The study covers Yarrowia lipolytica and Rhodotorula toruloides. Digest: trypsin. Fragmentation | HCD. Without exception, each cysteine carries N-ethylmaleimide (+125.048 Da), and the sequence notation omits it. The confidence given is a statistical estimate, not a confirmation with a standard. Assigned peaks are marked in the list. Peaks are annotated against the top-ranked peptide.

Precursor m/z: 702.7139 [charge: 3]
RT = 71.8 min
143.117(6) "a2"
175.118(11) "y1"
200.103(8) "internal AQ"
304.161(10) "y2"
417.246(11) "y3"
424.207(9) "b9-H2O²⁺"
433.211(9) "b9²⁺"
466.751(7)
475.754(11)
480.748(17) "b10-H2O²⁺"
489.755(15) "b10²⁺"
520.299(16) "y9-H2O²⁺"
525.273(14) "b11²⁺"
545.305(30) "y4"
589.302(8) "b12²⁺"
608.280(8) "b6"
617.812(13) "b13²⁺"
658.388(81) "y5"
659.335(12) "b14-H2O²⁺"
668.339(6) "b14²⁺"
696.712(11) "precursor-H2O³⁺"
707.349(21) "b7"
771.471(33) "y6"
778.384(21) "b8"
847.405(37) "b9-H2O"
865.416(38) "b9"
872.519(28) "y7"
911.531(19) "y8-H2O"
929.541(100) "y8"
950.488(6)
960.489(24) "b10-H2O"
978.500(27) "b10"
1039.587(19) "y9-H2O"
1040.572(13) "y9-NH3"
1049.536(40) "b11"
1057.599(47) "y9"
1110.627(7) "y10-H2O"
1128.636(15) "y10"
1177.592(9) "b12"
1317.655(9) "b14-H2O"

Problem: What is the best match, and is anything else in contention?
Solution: AVADHNVASLAQGTIIQLER, almost certain

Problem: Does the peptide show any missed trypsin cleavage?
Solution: Count: 0.

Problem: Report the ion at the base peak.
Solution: For m/z 929.541, the assignment is y8: the last 8 residues (GTIIQLER), charge 1+.